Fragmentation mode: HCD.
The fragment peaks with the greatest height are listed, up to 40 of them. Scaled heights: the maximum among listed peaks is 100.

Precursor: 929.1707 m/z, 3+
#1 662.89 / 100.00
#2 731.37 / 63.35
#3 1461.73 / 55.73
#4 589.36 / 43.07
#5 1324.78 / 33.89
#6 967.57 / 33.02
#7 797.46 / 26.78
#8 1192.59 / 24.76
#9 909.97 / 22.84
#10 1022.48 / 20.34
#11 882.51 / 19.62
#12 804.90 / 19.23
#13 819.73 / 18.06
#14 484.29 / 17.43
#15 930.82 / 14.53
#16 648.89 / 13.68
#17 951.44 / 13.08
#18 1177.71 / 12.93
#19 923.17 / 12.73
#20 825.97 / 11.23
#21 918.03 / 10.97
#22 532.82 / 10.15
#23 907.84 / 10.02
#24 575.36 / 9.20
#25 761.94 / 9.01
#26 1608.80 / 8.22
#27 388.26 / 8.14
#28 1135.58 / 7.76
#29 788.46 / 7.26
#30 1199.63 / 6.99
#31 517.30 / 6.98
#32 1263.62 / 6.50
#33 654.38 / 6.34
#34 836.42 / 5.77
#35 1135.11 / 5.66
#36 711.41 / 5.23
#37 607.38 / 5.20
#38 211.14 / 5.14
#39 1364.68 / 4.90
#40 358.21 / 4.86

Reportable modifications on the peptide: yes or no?
Yes, record oxidation on M20.

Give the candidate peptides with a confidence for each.
RKLPVSSAQPLFPTAGLADM(+15.99)TAELQK, very high, 99%

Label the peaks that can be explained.
internal LP: 211.14
internal PLF: 358.21
y3: 388.26
b9^2+: 484.29
y4: 517.30
b10^2+: 532.82
b11^2+: 589.36
b12-NH3^2+: 654.38
b12^2+: 662.89
b13^2+: 711.41
y14^2+: 731.37
b14^2+: 761.94
b15-H2O^2+: 788.46
b15^2+: 797.46
y15^2+: 804.90
b16^2+: 825.97
y7: 836.42
b17^2+: 882.51
parent-CH4SO^3+: 907.84
y17^2+: 909.97
b18^2+: 918.03
parent-H2O^3+: 923.17
y8: 951.44
b9: 967.57
y9: 1022.48
b22^2+: 1135.11
b11: 1177.71
y11: 1192.59
b23^2+: 1199.63
y12: 1263.62
b12: 1324.78
y13: 1364.68
y14: 1461.73
y15: 1608.80

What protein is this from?
Signal-transducing adaptor protein 2 (STAP2, Q9UGK3), residues 368 to 393.

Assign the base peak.
m/z 662.89 corresponds to b12^2+, i.e. the first 12 residues (RKLPVSSAQPLF), charge 2+.

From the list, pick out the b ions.
b9, b10, b11, b12, b13, b14, b15, b16, b17, b18, b22 and b23.

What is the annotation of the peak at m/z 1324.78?
The peak at m/z 1324.78 comes from b12, that is, the first 12 residues (RKLPVSSAQPLF), charge 1+.